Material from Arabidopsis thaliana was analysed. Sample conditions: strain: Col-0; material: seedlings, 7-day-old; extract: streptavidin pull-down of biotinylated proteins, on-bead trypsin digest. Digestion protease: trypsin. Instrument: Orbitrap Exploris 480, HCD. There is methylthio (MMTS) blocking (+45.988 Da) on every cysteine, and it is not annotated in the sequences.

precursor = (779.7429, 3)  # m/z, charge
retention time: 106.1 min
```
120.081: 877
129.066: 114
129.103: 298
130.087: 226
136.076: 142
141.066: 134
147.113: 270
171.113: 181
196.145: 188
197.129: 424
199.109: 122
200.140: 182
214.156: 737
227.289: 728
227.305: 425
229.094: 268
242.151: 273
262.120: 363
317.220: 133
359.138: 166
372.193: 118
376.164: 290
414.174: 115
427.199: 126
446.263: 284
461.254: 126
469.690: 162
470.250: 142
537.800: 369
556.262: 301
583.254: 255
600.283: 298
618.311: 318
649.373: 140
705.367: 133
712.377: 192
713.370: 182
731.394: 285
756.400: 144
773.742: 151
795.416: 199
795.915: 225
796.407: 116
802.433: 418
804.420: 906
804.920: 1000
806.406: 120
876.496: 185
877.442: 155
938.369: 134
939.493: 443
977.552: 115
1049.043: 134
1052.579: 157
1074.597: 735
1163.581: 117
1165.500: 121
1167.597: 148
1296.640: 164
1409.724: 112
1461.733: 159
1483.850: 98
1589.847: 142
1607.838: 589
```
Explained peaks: 147.113 = y1 +K, 317.220 = y3 +GL, 446.263 = y4 +E, 618.311 = y6 +GD, 731.394 = y7 +L, 802.433 = y8 +A, 939.493 = y9 +H, 470.250 = y9++, 1052.579 = y10 +L, 1167.597 = y11 +D, 1296.640 = y12 +E, 1409.724 = y13 +L, 705.367 = y13++, 1607.838 = y15 +PT, 804.420 = y15++, 242.151 = b2 +QL, 129.103 = y1-H2O, 130.087 = y1-NH3, 795.915 = y15-NH3++, 372.193 = b3-NH3, 600.283 = b5-NH3, 712.377 = b6-H2O, 713.370 = b6-NH3, 214.156 = a2, 773.742 = precursor-H2O+++, 171.113 = internal LG, 199.109 = internal PT, 229.094 = internal NN, 262.120 = internal FN, 376.164 = internal FNN, 556.262 = internal PTLED, 120.081 = immonium F, 804.920 = y15++ isotope
Possible sequences:
#1 QLFNNIPTLEDLHALGDEGLK (prob. 99%)
Modifications: none; Formula: C104H165N27O34; Mass error: +2.4 ppm; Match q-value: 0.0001; Neutral mass: 2336.207 Da; Residues whose order the peaks leave open: Q1-L2, F3-I6, P7-T8, G16-D17, G19-L20